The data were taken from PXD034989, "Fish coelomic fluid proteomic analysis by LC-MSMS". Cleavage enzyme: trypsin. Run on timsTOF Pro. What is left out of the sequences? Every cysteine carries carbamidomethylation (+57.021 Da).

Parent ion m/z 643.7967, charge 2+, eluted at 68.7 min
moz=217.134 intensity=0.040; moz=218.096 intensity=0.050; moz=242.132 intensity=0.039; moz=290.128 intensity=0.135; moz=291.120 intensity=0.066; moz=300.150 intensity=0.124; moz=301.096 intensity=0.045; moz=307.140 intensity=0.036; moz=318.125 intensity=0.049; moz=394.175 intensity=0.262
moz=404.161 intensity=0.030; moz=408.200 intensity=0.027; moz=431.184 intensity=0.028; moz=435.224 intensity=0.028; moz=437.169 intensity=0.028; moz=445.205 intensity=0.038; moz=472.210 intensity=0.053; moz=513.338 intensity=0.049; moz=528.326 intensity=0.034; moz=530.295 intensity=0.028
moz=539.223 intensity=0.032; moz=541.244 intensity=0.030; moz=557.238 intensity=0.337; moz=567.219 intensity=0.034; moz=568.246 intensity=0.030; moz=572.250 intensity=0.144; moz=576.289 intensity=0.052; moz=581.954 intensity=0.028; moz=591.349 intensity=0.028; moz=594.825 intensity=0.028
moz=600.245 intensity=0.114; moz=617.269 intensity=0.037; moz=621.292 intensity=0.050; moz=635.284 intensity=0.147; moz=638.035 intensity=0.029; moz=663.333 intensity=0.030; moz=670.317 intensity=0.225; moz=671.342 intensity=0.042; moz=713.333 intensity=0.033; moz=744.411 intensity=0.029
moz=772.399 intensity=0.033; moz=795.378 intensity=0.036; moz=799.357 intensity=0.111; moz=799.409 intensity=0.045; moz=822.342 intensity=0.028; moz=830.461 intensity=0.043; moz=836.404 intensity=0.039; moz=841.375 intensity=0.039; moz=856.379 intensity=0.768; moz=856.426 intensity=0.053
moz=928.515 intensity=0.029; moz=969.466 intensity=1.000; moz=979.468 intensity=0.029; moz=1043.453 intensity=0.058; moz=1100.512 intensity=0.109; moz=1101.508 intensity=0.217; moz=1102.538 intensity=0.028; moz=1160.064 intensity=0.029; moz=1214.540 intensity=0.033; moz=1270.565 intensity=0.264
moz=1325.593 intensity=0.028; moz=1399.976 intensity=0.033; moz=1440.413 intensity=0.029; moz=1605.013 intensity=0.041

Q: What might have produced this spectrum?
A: WMLGELYSCK, 0.99

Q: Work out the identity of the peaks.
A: y2 at 307.140; y3 at 394.175; y4 at 557.238; y5 at 670.317; y6 at 799.357; y7 at 856.379; y8 at 969.466; y9 at 1100.512; b2 at 318.125; b5 at 617.269; y4-H2O at 539.223; a2 at 290.128; prec-NH3^2 at 635.284

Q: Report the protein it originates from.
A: Ig-like domain-containing protein (A0A8D0AVK6, Sander lucioperca), residues 219 to 228 (other genes whose proteins hold it: 2).

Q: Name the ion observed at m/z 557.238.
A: Ion: y4. m/z: 557.238. Corresponds to the last 4 residues (YSCK), charge 1+.